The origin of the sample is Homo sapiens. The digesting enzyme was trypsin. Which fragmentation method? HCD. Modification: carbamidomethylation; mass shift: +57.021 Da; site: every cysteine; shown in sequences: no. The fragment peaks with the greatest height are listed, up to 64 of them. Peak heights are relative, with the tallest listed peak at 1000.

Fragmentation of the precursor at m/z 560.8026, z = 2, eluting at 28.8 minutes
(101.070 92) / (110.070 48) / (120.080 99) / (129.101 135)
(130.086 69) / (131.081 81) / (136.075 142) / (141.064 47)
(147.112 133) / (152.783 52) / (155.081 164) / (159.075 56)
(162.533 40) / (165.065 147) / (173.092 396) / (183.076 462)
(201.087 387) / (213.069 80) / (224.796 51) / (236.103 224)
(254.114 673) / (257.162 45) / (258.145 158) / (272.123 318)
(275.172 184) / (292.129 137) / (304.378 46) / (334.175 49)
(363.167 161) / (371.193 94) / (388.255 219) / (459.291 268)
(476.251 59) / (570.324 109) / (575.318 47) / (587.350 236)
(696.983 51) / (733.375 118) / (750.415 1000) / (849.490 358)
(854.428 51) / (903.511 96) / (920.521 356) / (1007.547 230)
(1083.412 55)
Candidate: [Acetyl]-ASAVYQALQK, probability 0.99
Error: -1.6 ppm
From protein: Lysophospholipase-like protein 1 (LYPLAL1, Q5VWZ2)
Location: 154-163
Annotation: 750.415 [y6], 254.114 [b3-H2O], 183.076 [b2-H2O], 173.092 [a2], 201.087 [b2], 849.490 [y7], 920.521 [y8], 272.123 [b3], 459.291 [y4], 587.350 [y5], 1007.547 [y9], 388.255 [y3], 275.172 [y2], 363.167 [int(YQA)], 258.145 [y2-NH3], 136.075 [Imm-Y], 292.129 [int(YQ)], 129.101 [y1-H2O], 147.112 [y1], 733.375 [y6-NH3], 570.324 [y5-NH3], 371.193 [b4], 101.070 [Imm-Q], 131.081 [int(SA-CO)], 130.086 [y1-NH3], 476.251 [int(YQAL)], 159.075 [int(SA)], 334.175 [int(AVY)], 141.064 [int(SA-H2O)], 257.162 [y2-H2O]